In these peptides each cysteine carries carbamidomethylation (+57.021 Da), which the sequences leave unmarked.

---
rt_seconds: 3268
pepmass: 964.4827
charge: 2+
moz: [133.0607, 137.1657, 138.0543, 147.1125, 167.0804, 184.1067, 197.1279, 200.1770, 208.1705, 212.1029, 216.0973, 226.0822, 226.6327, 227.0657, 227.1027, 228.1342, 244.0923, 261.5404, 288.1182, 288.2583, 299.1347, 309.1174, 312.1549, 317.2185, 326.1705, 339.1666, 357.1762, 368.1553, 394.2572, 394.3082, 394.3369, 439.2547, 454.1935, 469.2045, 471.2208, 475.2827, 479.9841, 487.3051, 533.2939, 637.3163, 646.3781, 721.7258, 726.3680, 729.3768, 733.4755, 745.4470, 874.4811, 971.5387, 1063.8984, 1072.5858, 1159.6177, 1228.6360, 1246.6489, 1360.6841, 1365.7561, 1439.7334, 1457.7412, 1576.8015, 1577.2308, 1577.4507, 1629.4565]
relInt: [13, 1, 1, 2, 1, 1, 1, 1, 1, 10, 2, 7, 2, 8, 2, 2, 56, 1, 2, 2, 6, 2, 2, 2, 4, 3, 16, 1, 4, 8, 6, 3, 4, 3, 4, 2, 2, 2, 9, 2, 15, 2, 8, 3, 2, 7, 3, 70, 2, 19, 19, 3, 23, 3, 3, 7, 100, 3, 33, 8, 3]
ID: DQLNPNSSTPEVLSEAVK
Certainty: 0.99
Modified residues: none | Formula: C81H134N22O32 | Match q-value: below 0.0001
Peak labels:
* 147.11 = y1
* 184.11 = internal NP-CO
* 212.10 = internal NP
* 216.10 = a2
* 226.08 = b2-H2O
* 227.07 = b2-NH3
* 227.10 = internal PE
* 228.13 = internal LN
* 244.09 = b2
* 288.12 = internal SEA
* 299.13 = internal PNS
* 317.22 = y3
* 326.17 = internal PEV
* 339.17 = b3-H2O
* 357.18 = b3
* 439.25 = internal PEVL
* 454.19 = b4-NH3
* 471.22 = b4
* 533.29 = y5
* 646.38 = y6
* 729.38 = y14^2
* 745.45 = y7
* 874.48 = y8
* 971.54 = y9
* 1072.59 = y10
* 1159.62 = y11
* 1228.64 = y12-H2O
* 1246.65 = y12
* 1360.68 = y13
* 1439.73 = y14-H2O
* 1457.74 = y14

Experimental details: Sample source (organism): Schistosoma mansoni. Conditions of this sample: material: esophageal fragment of adult worm; time: adult, 45 days after mouse infection. Protease for the digest: trypsin. For these measurements the instrument was Q Exactive HF.